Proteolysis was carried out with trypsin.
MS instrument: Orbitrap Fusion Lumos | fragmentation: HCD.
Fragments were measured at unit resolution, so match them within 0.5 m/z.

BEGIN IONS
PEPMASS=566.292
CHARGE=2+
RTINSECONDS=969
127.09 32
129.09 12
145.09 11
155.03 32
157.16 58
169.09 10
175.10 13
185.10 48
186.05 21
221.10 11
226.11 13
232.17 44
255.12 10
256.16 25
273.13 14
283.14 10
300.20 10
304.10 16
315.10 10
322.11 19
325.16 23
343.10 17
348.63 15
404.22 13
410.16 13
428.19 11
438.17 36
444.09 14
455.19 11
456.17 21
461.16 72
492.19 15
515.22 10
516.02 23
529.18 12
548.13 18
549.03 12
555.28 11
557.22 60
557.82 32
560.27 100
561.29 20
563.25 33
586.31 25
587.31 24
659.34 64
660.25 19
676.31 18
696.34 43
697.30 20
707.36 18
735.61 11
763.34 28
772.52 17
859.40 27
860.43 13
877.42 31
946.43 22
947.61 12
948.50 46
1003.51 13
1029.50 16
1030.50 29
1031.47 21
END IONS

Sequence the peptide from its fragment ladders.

For the precursor at m/z 566.292 in charge state 2+, the neutral mass is 1130.569 Da.

Beginning at water plus a proton (19.018), read the y ions from the C-terminus:
y1 175.10: +156.08 = R
y2 232.17: +57.07 = G
y4 404.22: +172.05 = a gap that may be A + T, or D + G (this step gives no order)
y5 461.16: +56.94 = G
y6 560.27: +99.11 = V
y7 659.34: +99.07 = V
y8 772.52: +113.18 = L/I
y9 859.40: +86.88 = S
y10 946.43: +87.03 = S
y11 1003.51: +57.08 = G
The whole peptide (MH+) lies 128.07 above the last y ion, matching K/Q

b fragments, read from the N-terminus, starting with one proton (1.007):
b2 186.05: +185.04 = a gap that may be A + N, or G + K/Q (this step gives no order)
b3 273.13: +87.08 = S

Putting the steps together: (K/Q)GSSLVVG<172.05>GR. This is not a full sequence. Read L as L or I.

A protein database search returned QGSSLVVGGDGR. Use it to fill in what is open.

GD accounts for the 172.05 gap (calc. 172.048).
Its calculated mass is 1130.568 Da, and the precursor gives 1130.569.

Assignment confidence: 99%
Interpreted peaks:
  157.16 y1-18
  169.09 b2-17
  175.10 y1
  186.05 b2
  232.17 y2
  255.12 b3-18
  256.16 b3-17
  273.13 b3
  343.10 b4-17
  404.22 y4
  455.19 b5-18
  456.17 b5-17
  461.16 y5
  555.28 b6-17
  557.22 p-18^2+
  560.27 y6
  561.29 y6 isotope
  659.34 y7
  660.25 y7 isotope
  772.52 y8
  859.40 y9
  860.43 y9 isotope
  946.43 y10
  947.61 y10 isotope
  1003.51 y11